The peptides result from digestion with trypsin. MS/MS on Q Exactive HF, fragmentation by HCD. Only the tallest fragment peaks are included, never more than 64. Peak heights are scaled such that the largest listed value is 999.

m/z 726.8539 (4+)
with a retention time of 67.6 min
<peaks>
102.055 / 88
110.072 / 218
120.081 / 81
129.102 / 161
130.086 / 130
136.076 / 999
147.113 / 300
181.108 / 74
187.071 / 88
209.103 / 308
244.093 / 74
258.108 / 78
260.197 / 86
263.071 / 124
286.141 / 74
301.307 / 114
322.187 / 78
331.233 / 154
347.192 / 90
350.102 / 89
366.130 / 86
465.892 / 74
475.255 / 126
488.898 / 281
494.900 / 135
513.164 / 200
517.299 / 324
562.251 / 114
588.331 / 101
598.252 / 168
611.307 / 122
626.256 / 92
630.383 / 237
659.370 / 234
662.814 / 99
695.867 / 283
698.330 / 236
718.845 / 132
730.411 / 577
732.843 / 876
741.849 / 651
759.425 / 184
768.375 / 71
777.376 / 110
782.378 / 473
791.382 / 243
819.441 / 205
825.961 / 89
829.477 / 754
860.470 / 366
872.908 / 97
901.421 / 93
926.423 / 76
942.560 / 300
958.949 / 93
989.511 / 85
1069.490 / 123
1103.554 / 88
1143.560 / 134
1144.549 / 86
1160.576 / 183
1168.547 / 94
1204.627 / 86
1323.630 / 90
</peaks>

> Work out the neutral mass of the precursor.
It is 2903.386 Da, since (m/z − 1.00728) × 4 gives that value.

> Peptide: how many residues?
A total of 27 residues.

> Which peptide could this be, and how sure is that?
HALSAGYRHIDCASVYGNETEIGEALK (0.99)

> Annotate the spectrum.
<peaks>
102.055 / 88 [imm(E)]
110.072 / 218 [imm(H)]
120.081 / 81 [?]
129.102 / 161 [y1-H2O]
130.086 / 130 [y1-NH3]
136.076 / 999 [imm(Y)]
147.113 / 300 [y1]
181.108 / 74 [a2]
187.071 / 88 [internal GE]
209.103 / 308 [b2]
244.093 / 74 [internal NE]
258.108 / 78 [internal GEA]
260.197 / 86 [y2]
263.071 / 124 [?]
286.141 / 74 [?]
301.307 / 114 [?]
322.187 / 78 [b3]
331.233 / 154 [y3]
347.192 / 90 [?]
350.102 / 89 [?]
366.130 / 86 [?]
465.892 / 74 [b13+++]
475.255 / 126 [?]
488.898 / 281 [?]
494.900 / 135 [b14+++]
513.164 / 200 [?]
517.299 / 324 [y5]
562.251 / 114 [?]
588.331 / 101 [?]
598.252 / 168 [?]
611.307 / 122 [b11++]
626.256 / 92 [?]
630.383 / 237 [y6]
659.370 / 234 [?]
662.814 / 99 [b12++]
695.867 / 283 [?]
698.330 / 236 [b13++]
718.845 / 132 [?]
730.411 / 577 [?]
732.843 / 876 [b14-H2O++]
741.849 / 651 [b14++]
759.425 / 184 [y7]
768.375 / 71 [?]
777.376 / 110 [?]
782.378 / 473 [b15-H2O++]
791.382 / 243 [b15++]
819.441 / 205 [?]
825.961 / 89 [?]
829.477 / 754 [?]
860.470 / 366 [y8]
872.908 / 97 [b16++]
901.421 / 93 [b17++]
926.423 / 76 [?]
942.560 / 300 [?]
958.949 / 93 [?]
989.511 / 85 [y9]
1069.490 / 123 [?]
1103.554 / 88 [y10]
1143.560 / 134 [y11-NH3]
1144.549 / 86 [?]
1160.576 / 183 [y11]
1168.547 / 94 [?]
1204.627 / 86 [?]
1323.630 / 90 [y12]
</peaks>